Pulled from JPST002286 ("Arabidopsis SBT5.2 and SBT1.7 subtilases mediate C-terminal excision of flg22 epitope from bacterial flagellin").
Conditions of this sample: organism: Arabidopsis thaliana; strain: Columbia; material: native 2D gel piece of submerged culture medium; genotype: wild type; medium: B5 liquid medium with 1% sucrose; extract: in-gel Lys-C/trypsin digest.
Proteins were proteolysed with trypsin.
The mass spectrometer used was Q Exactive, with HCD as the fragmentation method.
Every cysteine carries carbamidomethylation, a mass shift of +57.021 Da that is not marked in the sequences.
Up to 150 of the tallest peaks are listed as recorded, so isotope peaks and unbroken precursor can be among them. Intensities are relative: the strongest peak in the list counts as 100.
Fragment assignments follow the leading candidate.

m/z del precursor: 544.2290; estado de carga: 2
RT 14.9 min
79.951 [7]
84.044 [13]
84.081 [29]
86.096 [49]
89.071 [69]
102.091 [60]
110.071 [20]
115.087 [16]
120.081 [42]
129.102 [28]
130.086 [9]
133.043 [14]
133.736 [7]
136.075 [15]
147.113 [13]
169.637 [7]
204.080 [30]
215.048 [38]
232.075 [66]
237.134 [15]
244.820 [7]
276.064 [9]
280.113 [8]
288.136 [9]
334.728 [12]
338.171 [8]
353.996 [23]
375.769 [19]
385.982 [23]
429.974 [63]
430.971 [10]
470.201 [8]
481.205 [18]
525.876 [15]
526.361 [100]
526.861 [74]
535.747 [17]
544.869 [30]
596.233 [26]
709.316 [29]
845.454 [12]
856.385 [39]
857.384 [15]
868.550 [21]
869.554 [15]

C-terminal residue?
K, that is, lysine.

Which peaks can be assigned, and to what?
84.08: K-NH3 immonium, 86.10: L/I immonium, 120.08: F immonium, 129.10: y1-H2O, 130.09: y1-NH3, 133.04: C(cam) immonium, 147.11: y1, 204.08: a2, 232.08: b2, 481.21: y4, 596.23: y5, 709.32: y6, 856.39: y7, 857.38: y7 M+1

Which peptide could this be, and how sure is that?
ACFIDCSSK
Confidence: 0.99

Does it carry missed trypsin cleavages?
Zero missed sites.

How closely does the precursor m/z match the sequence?
-3.6 ppm, based on a calculated m/z of 544.2310.